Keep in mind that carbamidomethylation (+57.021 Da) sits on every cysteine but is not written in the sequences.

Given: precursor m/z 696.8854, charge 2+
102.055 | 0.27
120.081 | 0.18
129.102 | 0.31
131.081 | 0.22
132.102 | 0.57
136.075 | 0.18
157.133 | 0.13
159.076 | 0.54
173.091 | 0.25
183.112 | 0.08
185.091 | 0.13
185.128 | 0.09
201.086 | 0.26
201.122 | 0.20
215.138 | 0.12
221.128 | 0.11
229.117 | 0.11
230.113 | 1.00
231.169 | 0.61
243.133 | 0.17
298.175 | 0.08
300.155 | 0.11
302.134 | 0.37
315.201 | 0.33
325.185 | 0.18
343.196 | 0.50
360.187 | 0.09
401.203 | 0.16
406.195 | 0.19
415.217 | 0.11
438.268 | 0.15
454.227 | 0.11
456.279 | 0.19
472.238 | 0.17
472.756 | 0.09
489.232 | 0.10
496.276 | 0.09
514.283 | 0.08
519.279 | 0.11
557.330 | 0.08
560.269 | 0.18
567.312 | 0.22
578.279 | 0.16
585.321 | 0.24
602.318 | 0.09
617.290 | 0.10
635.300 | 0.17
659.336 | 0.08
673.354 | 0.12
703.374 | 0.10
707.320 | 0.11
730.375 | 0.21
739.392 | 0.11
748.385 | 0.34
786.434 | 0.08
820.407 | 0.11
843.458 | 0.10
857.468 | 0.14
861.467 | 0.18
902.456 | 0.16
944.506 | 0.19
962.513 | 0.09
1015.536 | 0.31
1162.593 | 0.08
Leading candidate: SAAILEYLTAEVL (0.99)
Precursor mass error: +1.0 ppm | Share of listed intensity explained: 74% | Bonds covered: 10 of 12 | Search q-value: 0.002 | Order taken from the database: S1-A2, A10-E11
Peak annotations:
Imm-E: 102.055
a2: 131.081
y1: 132.102
Imm-Y: 136.075
internal AI-CO: 157.133
b2: 159.076
internal TA: 173.091
internal AI: 185.128
internal AE: 201.086
internal EV-CO: 201.122
internal LT: 215.138
internal EV: 229.117
b3: 230.113
y2: 231.169
internal LE: 243.133
internal AEV: 300.155
internal TAE: 302.134
a4: 315.201
b4-H2O: 325.185
b4: 343.196
internal TAEV: 401.203
internal LEY: 406.195
internal LTAE: 415.217
b5-H2O: 438.268
b5: 456.279
y5-H2O: 514.283
internal ILEY: 519.279
a6: 557.330
b6-H2O: 567.312
b6: 585.321
b7-H2O: 730.375
b7: 748.385
b8-H2O: 843.458
b8: 861.467
b9-H2O: 944.506
b9: 962.513
b10-H2O: 1015.536
b11: 1162.593

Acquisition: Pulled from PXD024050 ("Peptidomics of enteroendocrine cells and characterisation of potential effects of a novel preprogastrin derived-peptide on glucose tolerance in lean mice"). The analysed material came from Mus musculus. FACS-sorted cells or tissue homogenised in 6 M guanidine HCl, 80% acetonitrile precipitation, HLB µElution SPE, reduction and alkylation; nano-flow LC-MS/MS on Q Exactive Plus, data-dependent acquisition, PEAKS identification. Digestion enzyme: none used.